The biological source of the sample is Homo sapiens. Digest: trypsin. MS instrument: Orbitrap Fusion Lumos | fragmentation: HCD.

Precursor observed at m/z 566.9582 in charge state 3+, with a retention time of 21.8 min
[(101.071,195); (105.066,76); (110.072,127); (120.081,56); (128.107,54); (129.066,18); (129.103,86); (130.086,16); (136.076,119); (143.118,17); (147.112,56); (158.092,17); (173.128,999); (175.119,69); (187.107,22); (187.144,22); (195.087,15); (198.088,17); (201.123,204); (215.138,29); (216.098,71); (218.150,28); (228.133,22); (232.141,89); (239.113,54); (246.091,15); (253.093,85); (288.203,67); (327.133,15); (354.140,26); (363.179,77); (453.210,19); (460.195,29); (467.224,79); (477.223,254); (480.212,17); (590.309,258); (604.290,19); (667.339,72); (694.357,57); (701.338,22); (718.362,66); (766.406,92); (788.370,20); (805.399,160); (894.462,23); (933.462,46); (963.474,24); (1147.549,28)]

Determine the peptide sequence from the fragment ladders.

Precursor neutral mass is 1697.853 Da (m/z 566.9582, charge state 3+).

The y series is read from the C-terminus and starts from water plus a proton (19.018):
y1 175.119: +156.101 = R
y2 232.141: +57.022 = G
y3 363.179: +131.038 = M
y4 477.223: +114.044 = N
y5 590.309: +113.086 = L/I
y6 718.362: +128.053 = Q
y7 805.399: +87.037 = S
y8 933.462: +128.063 = Q
y10 1147.549: +214.087 = a gap consistent with D + V
Beyond the last y ion, up to the whole peptide (MH+): 551.31 = a stretch that the mass alone does not identify

Stepping through the b ions from the N-terminus, beginning from a proton (1.007):
b2 201.123: +200.116 = a gap consistent with L/I + S, or T + V
b(n) 667.339: +466.216 = a stretch that the mass alone does not identify
b(n) 766.406: +99.067 = V
b(n) 894.462: +128.056 = Q

From b 201.123, y 1147.549 and the neutral mass: 351.20 = a stretch that the mass alone does not identify
From b 667.339, y 1147.549 and the neutral mass: 115.02 = D

Combined: [gap 200.116][gap 351.20]DVQSQLNMGR. These steps give only the mass of each gap. I and L are not distinguished.

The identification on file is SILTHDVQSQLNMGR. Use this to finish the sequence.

SI weighs 200.116, for the gap of 200.116.
LTH weighs 351.191, for the gap of 351.20.
Whole peptide: calculated 1697.852 Da, measured 1697.853.

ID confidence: 99%
Peak labels: 101.071 imm. Q | 110.072 imm. H | 158.092 y1-NH3 | 173.128 a2 | 175.119 y1 | 187.144 int LT-CO | 198.088 int QS-H2O | 201.123 b2 | 215.138 int LT | 216.098 int QS | 228.133 int VQ | 232.141 y2 | 239.113 y4^2+ | 246.091 int NM | 253.093 int HD | 354.140 int THD | 363.179 y3 | 453.210 int THDV | 460.195 y4-NH3 | 467.224 y8^2+ | 477.223 y4 | 590.309 y5 | 667.339 b6 | 701.338 y6-NH3 | 718.362 y6 | 766.406 b7 | 788.370 y7-NH3 | 805.399 y7 | 894.462 b8 | 933.462 y8 | 963.474 b9-H2O | 1147.549 y10